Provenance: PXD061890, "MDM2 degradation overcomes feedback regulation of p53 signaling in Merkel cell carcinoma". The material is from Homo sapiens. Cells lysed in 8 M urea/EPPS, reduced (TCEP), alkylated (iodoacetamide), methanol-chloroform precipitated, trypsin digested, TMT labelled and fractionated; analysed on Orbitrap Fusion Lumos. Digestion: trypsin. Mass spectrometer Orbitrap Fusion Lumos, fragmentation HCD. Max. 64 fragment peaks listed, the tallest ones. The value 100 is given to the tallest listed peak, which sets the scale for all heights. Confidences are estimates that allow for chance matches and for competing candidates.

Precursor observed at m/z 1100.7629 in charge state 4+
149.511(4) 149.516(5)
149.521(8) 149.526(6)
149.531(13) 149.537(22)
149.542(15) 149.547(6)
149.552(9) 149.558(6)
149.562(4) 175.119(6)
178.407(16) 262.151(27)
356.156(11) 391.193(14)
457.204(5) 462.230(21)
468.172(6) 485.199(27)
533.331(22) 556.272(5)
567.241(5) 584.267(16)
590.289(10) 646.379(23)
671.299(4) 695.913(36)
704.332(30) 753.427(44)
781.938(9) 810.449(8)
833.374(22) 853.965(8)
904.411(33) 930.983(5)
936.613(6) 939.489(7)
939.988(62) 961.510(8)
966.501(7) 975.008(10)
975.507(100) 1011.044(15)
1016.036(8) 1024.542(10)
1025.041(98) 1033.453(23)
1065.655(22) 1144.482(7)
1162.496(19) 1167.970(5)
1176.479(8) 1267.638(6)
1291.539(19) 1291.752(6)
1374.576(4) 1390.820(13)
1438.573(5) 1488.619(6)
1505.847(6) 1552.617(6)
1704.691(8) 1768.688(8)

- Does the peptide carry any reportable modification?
  Yes. Present: a TMTpro tag on the N-terminus, a TMTpro tag on K2, deamidation on N8 and oxidation on M25.

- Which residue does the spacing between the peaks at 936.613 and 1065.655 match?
  The gap equals 129.042 and corresponds to glutamate (E), which has a residue mass of 129.043.

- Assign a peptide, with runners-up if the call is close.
  [TMTpro]-AK[TMTpro]QEPEVN[Deamidated]GGSGDAVPSGNEVSENM[Oxidation]EEEAENQAESR
Confidence: near certain, 98%

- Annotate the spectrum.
  b14^2 975.51
b15^2 1025.04
b13^2 939.99
b8^2 753.43
b7^2 695.91
y8 904.41
y6 704.33
int(PSGNE) 485.20
y2 262.15
y9 1033.45
b6^2 646.38
y7 833.37
b4 1065.66
b4^2 533.33
y4 462.23
y10 1162.50
y11 1291.54
int(PSGNEV) 584.27
y3 391.19
b7 1390.82
int(PSGN) 356.16
y5 590.29
b9^2 781.94
b10^2 810.45
y21^2 1176.48
b15-H2O^2 1016.04
y15 1768.69
b11^2 853.97
y15-CH4SO 1704.69
b14-H2O^2 966.50
y10-H2O 1144.48
b6 1291.75
y13 1552.62
y1 175.12
y13-CH4SO 1488.62
b8 1505.85
b3 936.61
y21-NH3^2 1167.97
b13-H2O^2 930.98
y12 1438.57
y12-CH4SO 1374.58

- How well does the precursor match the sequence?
  The calculated m/z equals 1100.7604; accordingly, the error equals +2.2 ppm.

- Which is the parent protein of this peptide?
  Nuclear autoantigenic sperm protein (NASP, P49321), residues 735 to 770.

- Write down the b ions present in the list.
  b3, b4, b6, b7, b8, b9, b10, b11, b13, b14 and b15.

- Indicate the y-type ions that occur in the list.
  y1, y2, y3, y4, y5, y6, y7, y8, y9, y10, y11, y12, y13, y15 and y21.